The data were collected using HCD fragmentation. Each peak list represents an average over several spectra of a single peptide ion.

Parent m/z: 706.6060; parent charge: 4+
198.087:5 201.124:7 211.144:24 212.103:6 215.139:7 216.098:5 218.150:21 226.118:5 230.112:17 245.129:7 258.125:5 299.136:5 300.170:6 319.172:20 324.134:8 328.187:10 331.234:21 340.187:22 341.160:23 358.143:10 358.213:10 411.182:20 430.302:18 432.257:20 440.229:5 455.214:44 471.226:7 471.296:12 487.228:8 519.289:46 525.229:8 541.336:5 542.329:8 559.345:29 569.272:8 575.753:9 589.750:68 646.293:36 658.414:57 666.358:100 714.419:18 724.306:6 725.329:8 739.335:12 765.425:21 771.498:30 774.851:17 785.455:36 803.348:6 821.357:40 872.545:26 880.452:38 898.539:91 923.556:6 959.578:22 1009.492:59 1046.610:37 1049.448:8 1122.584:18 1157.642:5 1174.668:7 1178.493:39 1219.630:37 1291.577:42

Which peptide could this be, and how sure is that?
PGWVEHDPMEIWATQSSTLVEVLAK 99%

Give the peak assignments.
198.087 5 internal-QS-H2O
201.124 7 y2-NH3
211.144 24 unknown
212.103 6 internal-TQ-H2O
215.139 7 internal-TL
216.098 5 internal-QS
218.150 21 y2
226.118 5 unknown
230.112 17 internal-TQ
245.129 7 unknown
258.125 5 internal-WA
299.136 5 unknown
300.170 6 internal-IW
319.172 20 unknown
324.134 8 unknown
328.187 10 internal-VEV
331.234 21 y3
340.187 22 unknown
341.160 23 b3
358.143 10 internal-PME
358.213 10 unknown
411.182 20 b7²⁺
430.302 18 y4
432.257 20 unknown
440.229 5 b4
455.214 44 unknown
471.226 7 internal-PMEI
471.296 12 unknown
487.228 8 internal-WATQ
519.289 46 unknown
525.229 8 b9²⁺
541.336 5 y5-H2O
542.329 8 unknown
559.345 29 y5
569.272 8 b5
575.753 9 unknown
589.750 68 b10²⁺
646.293 36 b11²⁺
658.414 57 y6
666.358 100 unknown
714.419 18 unknown
724.306 6 unknown
725.329 8 unknown
739.335 12 b12²⁺
765.425 21 unknown
771.498 30 y7
774.851 17 b13²⁺
785.455 36 unknown
803.348 6 b7-H2O
821.357 40 b7
872.545 26 y8
880.452 38 unknown
898.539 91 unknown
923.556 6 unknown
959.578 22 y9
1009.492 59 unknown
1046.610 37 y10
1049.448 8 b9
1122.584 18 unknown
1157.642 5 y11-NH3
1174.668 7 y11
1178.493 39 b10
1219.630 37 unknown
1291.577 42 b11

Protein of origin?
Glycerol kinase (glpK, P0A6F3), residues 43 to 67.

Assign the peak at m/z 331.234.
The signal at m/z 331.234 is annotated y3: the last 3 residues (LAK), charge 1+.

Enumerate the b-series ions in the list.
b3, b4, b5, b7, b9, b10, b11, b12 and b13.